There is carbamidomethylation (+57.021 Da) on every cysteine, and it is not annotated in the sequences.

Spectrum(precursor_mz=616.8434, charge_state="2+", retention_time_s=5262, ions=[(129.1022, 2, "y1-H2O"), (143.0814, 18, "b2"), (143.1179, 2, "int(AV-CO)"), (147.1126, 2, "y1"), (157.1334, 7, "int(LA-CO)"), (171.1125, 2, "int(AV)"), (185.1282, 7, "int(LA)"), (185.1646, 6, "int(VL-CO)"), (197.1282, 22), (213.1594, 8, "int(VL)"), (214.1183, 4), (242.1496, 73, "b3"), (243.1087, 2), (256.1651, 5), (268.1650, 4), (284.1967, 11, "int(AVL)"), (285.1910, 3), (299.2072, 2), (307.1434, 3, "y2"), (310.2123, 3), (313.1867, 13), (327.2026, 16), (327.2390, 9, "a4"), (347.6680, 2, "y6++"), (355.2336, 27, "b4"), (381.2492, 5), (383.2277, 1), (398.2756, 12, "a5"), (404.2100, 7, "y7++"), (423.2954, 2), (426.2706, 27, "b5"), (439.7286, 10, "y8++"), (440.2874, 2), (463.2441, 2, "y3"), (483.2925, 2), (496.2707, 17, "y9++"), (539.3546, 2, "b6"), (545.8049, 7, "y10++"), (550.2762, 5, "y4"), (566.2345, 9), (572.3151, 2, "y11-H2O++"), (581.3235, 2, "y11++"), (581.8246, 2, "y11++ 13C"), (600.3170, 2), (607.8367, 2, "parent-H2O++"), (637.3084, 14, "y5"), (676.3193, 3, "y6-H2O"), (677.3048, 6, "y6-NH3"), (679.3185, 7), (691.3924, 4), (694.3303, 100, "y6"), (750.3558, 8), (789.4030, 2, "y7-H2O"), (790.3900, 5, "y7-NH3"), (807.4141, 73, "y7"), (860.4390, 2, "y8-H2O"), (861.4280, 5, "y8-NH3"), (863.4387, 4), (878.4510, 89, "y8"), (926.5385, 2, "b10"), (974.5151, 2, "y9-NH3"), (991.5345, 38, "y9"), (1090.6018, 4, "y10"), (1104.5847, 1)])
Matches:
- AAVLAIGSSRCK (prob. 99%)
Explained intensity: 83%
Bonds covered: 11 of 11
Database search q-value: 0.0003
Precursor neutral mass: 1231.672 Da
Peptide ends: one end was not made by the enzyme
Order not shown by the fragments: none

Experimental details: The proteins underwent trypsin digestion. Instrument and fragmentation method: Orbitrap Exploris 480, HCD.